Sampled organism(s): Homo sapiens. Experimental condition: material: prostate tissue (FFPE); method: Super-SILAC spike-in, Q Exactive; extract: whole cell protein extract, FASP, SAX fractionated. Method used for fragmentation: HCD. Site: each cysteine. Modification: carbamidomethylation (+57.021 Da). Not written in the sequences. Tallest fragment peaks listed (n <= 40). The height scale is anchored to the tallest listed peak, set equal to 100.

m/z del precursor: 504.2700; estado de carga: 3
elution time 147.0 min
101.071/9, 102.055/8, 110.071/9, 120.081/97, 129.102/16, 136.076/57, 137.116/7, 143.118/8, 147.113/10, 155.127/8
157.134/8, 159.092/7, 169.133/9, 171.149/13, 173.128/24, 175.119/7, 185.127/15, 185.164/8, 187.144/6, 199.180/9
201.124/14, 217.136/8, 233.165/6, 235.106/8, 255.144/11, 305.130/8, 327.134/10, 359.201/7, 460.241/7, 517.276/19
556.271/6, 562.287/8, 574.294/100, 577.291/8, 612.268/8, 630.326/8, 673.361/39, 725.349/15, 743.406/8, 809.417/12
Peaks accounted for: {"y1 +R": 175.119, "y3 +SP": 359.201, "y5 +GT": 517.276, "y6 +G": 574.294, "y7 +V": 673.361, "b2 +IA": 185.127, "b5 +DVY": 562.287, "b6 +Y": 725.349, "y2-NH3": 255.144, "a2": 157.134, "int(YY)": 327.134, "imm(Y)": 136.076}
Proposed peptide: IADVYYIVGGTSPR - 99%
Modified residues: none
Formula: C69H107N17O21
Monoisotopic mass: 1509.7827 Da
Precursor error: +3.6 ppm
Bonds covered: 8 of 13
From protein: N-acylethanolamine-hydrolyzing acid amidase (NAAA, Q02083)
Residues: 243-256
Measured neutral mass: 1509.788 Da
Order not fixed by the main ion series: I1-A2, D3-Y5, G10-T11, S12-P13